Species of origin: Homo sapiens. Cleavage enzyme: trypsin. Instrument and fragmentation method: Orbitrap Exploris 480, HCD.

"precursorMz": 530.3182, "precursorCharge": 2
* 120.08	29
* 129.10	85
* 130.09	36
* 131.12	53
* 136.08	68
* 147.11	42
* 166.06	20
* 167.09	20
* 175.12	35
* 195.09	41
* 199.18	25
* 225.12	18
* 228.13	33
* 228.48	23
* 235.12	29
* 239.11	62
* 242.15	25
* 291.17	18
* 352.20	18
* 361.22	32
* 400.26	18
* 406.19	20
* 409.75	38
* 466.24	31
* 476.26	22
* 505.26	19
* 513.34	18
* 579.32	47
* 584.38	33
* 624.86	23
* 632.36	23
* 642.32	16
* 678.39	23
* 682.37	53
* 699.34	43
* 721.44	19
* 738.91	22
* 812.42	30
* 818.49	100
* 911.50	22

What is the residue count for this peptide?
Peptide length = 10 residues.

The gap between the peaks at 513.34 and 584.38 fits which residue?
The interval measures 71.04 and matches alanine (A), residue mass 71.04.

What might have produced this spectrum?
1) LQPHALGPVK (confident, 99%)

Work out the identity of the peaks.
- 818.49: y8
- 129.10: y1-H2O
- 147.11: y1
- 409.75: y8^2
- 130.09: y1-NH3
- 584.38: y6
- 361.22: y7^2
- 242.15: b2
- 476.26: b4
- 721.44: y7
- 225.12: b2-NH3
- 513.34: y5
- 400.26: y4